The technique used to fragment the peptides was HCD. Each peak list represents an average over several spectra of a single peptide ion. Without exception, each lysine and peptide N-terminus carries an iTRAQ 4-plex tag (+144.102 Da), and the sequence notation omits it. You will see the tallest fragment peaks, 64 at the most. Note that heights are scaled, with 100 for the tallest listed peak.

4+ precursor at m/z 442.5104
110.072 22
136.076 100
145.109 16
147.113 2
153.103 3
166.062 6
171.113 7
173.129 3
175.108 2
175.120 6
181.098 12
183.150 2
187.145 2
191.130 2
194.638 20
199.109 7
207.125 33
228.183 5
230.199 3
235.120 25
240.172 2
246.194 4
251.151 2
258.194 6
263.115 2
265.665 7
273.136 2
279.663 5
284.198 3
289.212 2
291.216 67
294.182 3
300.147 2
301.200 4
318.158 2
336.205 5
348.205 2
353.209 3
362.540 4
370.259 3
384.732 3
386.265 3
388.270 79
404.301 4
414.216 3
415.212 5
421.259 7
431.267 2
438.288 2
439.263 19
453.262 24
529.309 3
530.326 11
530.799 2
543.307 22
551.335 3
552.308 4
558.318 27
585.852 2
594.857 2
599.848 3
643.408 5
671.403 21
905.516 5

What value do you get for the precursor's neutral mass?
1766.012 Da; that is (m/z − 1.00728) times 4.

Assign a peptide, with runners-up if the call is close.
LYHLPHPTIYPK (99%)

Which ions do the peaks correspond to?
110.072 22 immonium H
136.076 100 immonium Y
145.109 16 whole tag
147.113 2 n/a
153.103 3 n/a
166.062 6 n/a
171.113 7 int PT-CO
173.129 3 n/a
175.108 2 n/a
175.120 6 n/a
181.098 12 int PT-H2O
183.150 2 n/a
187.145 2 n/a
191.130 2 n/a
194.638 20 y(2)^2+
199.109 7 int PT
207.125 33 int PH-CO
228.183 5 n/a
230.199 3 a(1)
235.120 25 int PH
240.172 2 n/a
246.194 4 n/a
251.151 2 int HL
258.194 6 b(1)
263.115 2 n/a
265.665 7 n/a
273.136 2 n/a
279.663 5 b(3)^2+
284.198 3 n/a
289.212 2 n/a
291.216 67 y(1)
294.182 3 n/a
300.147 2 n/a
301.200 4 n/a
318.158 2 n/a
336.205 5 b(4)^2+
348.205 2 int HLP
353.209 3 n/a
362.540 4 n/a
370.259 3 y(2)-H2O
384.732 3 b(5)^2+
386.265 3 n/a
388.270 79 y(2)
404.301 4 n/a
414.216 3 int YHL
415.212 5 n/a
421.259 7 b(2)
431.267 2 n/a
438.288 2 n/a
439.263 19 n/a
453.262 24 b(6)^2+
529.309 3 n/a
530.326 11 a(3)
530.799 2 n/a
543.307 22 b(8)-H2O^2+
551.335 3 y(3)
552.308 4 b(8)^2+
558.318 27 b(3)
585.852 2 n/a
594.857 2 n/a
599.848 3 b(9)-H2O^2+
643.408 5 a(4)
671.403 21 b(4)
905.516 5 b(6)